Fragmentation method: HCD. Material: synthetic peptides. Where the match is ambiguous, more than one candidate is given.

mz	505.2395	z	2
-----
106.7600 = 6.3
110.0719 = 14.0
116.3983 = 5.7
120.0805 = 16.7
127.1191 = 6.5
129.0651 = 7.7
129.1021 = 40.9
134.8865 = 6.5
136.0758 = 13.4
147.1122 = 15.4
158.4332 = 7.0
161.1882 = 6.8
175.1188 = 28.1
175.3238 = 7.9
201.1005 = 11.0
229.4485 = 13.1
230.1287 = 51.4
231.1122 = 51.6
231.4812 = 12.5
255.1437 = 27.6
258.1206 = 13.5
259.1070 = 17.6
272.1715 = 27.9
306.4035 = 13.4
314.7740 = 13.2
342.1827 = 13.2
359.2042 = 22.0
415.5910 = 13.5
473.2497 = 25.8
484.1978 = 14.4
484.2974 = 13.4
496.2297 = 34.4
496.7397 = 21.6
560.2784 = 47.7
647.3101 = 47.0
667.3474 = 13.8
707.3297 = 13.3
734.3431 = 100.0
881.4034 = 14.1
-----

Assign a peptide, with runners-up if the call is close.
QFSSSNSPR
ID confidence: confident

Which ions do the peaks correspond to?
y1 (175.1188), y2 (272.1715), y3 (359.2042), y4 (473.2497), y5 (560.2784), y6 (647.3101), y7 (734.3431), y8 (881.4034), y2-NH3 (255.1437), b2-H2O (258.1206), b2-NH3 (259.1070), precursor-H2O++ (496.2297), imm(F) (120.0805)

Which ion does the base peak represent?
mz=734.3431; ion=y7; description=the last 7 residues (SSSNSPR), charge 1+

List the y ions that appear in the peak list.
y1, y2, y3, y4, y5, y6, y7 and y8.

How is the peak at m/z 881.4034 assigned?
That peak, m/z 881.4034, is y8: the last 8 residues (FSSSNSPR), charge 1+.